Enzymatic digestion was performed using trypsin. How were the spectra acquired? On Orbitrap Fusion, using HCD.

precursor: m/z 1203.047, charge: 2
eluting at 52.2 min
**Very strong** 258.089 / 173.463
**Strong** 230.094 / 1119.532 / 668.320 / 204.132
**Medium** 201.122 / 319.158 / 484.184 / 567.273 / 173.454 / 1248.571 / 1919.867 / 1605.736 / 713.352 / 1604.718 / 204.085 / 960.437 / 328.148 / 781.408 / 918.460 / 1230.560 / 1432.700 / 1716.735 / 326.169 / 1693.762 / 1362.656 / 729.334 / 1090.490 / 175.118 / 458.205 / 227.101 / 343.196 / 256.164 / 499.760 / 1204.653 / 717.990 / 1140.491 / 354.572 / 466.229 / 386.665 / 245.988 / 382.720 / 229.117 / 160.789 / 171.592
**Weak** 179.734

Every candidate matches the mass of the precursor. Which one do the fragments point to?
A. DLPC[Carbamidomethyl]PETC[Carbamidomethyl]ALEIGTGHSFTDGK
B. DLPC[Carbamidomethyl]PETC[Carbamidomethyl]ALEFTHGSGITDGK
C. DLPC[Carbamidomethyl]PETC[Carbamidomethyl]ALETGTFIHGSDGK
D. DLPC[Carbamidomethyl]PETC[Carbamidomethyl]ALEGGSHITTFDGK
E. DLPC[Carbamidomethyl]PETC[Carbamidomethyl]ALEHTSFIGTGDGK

D

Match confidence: 99%
Assigned peaks:
| m/z | ion |
|---|---|
| 1119.532 | y11 |
| 668.320 | y6 |
| 204.132 | y2 |
| 201.122 | a2 |
| 319.158 | y3 |
| 484.184 | internal PC[Carbamidomethyl]PE |
| 567.273 | y5 |
| 1248.571 | y12 |
| 1919.867 | y18 |
| 960.437 | y18²⁺ |
| 328.148 | internal PET |
| 781.408 | y7 |
| 918.460 | y8 |
| 1230.560 | y12-H2O |
| 1432.700 | y14 |
| 326.169 | b3 |
| 1693.762 | y16 |
| 466.229 | y4 |
| 229.117 | b2 |